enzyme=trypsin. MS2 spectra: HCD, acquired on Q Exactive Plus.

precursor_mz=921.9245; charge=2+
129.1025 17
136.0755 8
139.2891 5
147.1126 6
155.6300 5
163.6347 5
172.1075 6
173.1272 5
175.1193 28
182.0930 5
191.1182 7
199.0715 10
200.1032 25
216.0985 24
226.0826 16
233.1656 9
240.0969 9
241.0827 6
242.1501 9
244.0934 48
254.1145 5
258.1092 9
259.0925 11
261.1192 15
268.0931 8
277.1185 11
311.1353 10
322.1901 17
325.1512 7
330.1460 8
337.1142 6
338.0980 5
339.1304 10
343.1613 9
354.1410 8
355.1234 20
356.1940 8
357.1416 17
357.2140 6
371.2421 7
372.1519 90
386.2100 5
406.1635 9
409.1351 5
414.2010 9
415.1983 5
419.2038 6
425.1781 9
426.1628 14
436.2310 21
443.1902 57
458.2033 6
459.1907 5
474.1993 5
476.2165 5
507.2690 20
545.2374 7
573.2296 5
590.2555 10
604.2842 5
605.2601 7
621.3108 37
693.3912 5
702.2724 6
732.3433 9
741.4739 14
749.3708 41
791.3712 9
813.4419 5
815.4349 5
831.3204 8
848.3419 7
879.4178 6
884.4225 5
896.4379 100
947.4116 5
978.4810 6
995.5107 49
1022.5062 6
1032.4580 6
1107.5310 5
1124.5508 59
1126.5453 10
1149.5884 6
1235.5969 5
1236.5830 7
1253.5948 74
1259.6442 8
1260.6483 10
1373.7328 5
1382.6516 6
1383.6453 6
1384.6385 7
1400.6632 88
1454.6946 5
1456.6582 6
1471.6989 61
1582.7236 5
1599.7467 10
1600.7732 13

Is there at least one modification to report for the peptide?
No, there is none to report.

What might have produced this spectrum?
NEQAFEEVFQNANFR (0.99)

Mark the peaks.
mz,ion
172.11,int QA-CO
175.12,y1
200.10,int QA
216.10,a2
226.08,b2-H2O
240.10,int EQ-H2O
241.08,int EE-H2O
244.09,b2
258.11,int EQ
259.09,int EE
277.12,int FE
322.19,y2
354.14,b3-H2O
355.12,b3-NH3
372.15,b3
406.16,int FEE
419.20,y3-NH3
425.18,b4-H2O
426.16,b4-NH3
436.23,y3
443.19,b4
476.22,int EQAF
507.27,y4
573.23,b5-NH3
590.26,b5
604.28,y5-NH3
621.31,y5
702.27,b6-NH3
732.34,y6-NH3
749.37,y6
791.37,y13-H2O^2+
831.32,b7-NH3
848.34,b7
879.42,y7-NH3
896.44,y7
947.41,b8
978.48,y8-NH3
995.51,y8
1107.53,y9-NH3
1124.55,y9
1253.59,y10
1382.65,y11-H2O
1383.65,y11-NH3
1384.64,y11-NH3 M+1
1400.66,y11
1471.70,y12
1582.72,y13-NH3
1599.75,y13

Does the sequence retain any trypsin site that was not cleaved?
No missed cleavages.

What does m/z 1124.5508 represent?
At m/z 1124.5508: y9, corresponding to the last 9 residues (EVFQNANFR), charge 1+.

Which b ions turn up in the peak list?
b2, b3, b4, b5, b7 and b8.

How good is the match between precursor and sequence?
That is an error of +0.6 ppm, since the calculated m/z is 921.9239.